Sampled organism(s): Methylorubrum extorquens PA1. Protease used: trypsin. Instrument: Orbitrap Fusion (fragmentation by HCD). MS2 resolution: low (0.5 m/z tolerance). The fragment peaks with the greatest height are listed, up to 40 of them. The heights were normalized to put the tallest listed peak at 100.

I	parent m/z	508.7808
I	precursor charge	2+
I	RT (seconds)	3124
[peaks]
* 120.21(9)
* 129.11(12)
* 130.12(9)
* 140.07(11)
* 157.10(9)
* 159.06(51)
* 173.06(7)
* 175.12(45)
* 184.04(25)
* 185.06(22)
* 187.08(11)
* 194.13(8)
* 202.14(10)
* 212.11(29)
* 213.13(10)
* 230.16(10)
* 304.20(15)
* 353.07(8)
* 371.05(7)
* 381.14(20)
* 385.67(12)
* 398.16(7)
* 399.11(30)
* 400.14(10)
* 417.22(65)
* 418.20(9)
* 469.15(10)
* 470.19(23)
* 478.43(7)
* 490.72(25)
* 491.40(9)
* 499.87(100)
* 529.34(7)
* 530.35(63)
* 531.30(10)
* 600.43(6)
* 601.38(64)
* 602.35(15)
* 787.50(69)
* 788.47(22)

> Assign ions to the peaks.
175.12 y1 +R | 304.20 y2 +E | 417.22 y3 +I | 530.35 y4 +I | 601.38 y5 +A | 787.50 y6 +W | 230.16 b2 +QT | 600.43 b5 +WAI | 157.10 y1-H2O | 212.11 b2-H2O | 398.16 b3-H2O | 399.11 b3-NH3 | 469.15 b4-H2O | 470.19 b4-NH3 | 202.14 a2 | 499.87 prec-H2O++ | 159.06 Imm-W | 400.14 b3-NH3 isotope | 418.20 y3 isotope | 531.30 y4 isotope | 602.35 y5 isotope | 788.47 y6 isotope

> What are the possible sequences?
QTWAIIER
Confidence: 99%

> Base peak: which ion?
m/z 499.87 is due to prec-H2O++, that is, the whole peptide after loss of water.